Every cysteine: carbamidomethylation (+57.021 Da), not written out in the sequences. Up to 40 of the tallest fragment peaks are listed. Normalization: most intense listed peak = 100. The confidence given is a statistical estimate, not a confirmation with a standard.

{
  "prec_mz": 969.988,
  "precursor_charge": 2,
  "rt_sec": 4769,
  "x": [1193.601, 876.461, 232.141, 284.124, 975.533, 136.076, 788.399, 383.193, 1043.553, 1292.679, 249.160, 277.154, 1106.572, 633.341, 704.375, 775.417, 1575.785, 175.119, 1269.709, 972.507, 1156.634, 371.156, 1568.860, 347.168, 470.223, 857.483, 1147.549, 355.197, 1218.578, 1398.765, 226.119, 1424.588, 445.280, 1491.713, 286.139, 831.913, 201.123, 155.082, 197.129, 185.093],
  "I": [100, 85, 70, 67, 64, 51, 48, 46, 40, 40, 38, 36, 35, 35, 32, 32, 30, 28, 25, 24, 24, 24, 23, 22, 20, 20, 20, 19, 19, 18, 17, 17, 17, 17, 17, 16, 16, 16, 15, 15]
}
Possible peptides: {"YLSPGEVSMVTAAGMGAGIK": "confident"}
Modified residues: none
Formula: C84H139N21O27S2
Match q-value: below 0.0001
Measured neutral mass: 1937.961 Da
Stretches of unproven order: Y1-L2, P4-E6, G14-M15, G16-K20
Annotated peaks:
1193.601	y(13)
876.461	y(10)
284.124	int(PGE)
975.533	y(11)
136.076	Imm-Y
788.399	y(17)^2
383.193	int(PGEV)
1292.679	y(14)
249.160	a(2)
277.154	b(2)
1106.572	y(12)
633.341	y(7)
704.375	y(8)
775.417	y(9)
1575.785	y(17)
371.156	int(SPGE)
470.223	int(PGEVS)
355.197	int(LSPG)
445.280	y(5)
286.139	int(GEV)
831.913	y(18)^2
201.123	int(LS)
155.082	int(PG)
185.093	int(SP)

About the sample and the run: The analysed material came from Myxococcus xanthus DK 1622. Experimental condition: strain: DK1622 derivative. Digestion was done with trypsin. Run on Q Exactive.